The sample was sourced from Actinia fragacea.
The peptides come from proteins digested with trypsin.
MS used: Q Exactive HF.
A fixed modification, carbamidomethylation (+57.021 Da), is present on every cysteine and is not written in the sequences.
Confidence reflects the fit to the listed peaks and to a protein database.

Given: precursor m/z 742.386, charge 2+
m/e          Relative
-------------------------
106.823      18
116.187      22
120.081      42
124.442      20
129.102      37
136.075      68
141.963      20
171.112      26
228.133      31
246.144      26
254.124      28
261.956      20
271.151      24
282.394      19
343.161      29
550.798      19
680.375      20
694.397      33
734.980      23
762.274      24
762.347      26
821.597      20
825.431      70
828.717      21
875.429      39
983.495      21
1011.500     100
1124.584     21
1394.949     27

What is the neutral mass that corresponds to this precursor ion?
The calculation (m/z − 1.00728) × 2 returns 1482.757 Da.

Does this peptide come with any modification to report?
No, nothing to report.

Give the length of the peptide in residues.
Length: 13 residues.

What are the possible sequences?
NRPVNIMGEINNI 99%

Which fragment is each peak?
246.14 -> y2, 271.15 -> b2, 694.40 -> b6, 825.43 -> b7, 1011.50 -> b9, 1124.58 -> b10, 228.13 -> y2-H2O, 343.16 -> y3-NH3, 254.12 -> b2-NH3

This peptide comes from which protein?
CDK5 regulatory subunit-associated protein 3-like (LOC116293494, A0A6P8HP18, Actinia tenebrosa), residues 530 to 542.

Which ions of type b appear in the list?
b2, b6, b7, b9 and b10.